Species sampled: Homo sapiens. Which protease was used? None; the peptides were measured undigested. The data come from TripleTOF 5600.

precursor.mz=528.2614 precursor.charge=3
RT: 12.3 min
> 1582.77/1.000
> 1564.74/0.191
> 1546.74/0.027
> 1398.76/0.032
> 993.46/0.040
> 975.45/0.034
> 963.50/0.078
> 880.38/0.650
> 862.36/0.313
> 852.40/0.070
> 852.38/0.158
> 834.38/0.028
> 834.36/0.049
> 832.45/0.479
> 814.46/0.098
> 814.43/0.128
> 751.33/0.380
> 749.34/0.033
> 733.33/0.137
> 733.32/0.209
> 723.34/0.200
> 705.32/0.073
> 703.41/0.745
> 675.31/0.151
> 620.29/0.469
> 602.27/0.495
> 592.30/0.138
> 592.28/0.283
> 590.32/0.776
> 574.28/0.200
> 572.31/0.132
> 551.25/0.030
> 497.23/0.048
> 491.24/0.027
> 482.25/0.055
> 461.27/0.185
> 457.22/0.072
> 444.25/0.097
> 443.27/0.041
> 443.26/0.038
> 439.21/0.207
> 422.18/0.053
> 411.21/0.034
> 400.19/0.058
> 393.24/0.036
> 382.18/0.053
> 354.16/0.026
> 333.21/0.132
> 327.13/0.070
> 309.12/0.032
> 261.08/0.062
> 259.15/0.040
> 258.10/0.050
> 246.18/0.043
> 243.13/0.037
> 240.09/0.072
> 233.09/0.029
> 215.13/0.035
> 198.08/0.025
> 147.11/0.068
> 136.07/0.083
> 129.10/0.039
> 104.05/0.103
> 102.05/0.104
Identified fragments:
147.11: y1
246.18: y2
333.21: y3
461.27: y4
590.32: y5
703.41: y6
832.45: y7
963.50: y8
482.25: y8(2+)
592.28: y10(2+)
400.19: b3
457.22: b4
620.29: b5
751.33: b6
880.38: b7
993.46: b8
497.23: b8(2+)
443.26: y4-H2O
444.25: y4-NH3
572.31: y5-H2O
814.43: y7-H2O
382.18: b3-H2O
439.21: b4-H2O
602.27: b5-H2O
733.32: b6-H2O
862.36: b7-H2O
975.45: b8-H2O
723.34: a6
852.38: a7
1582.77: precursor
491.24: NRGY internal
Peptide candidates:
1. ENRGYMEIEQSVK	99%
Mods: none; Monoisotopic mass: 1581.7457 Da; Precursor error: +10.5 ppm; Cleavages seen: 10 of 12; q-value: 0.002; Source protein: Keratinocyte-associated transmembrane protein 2 (KCT2, Q8NC54); Observed mass: 1581.762 Da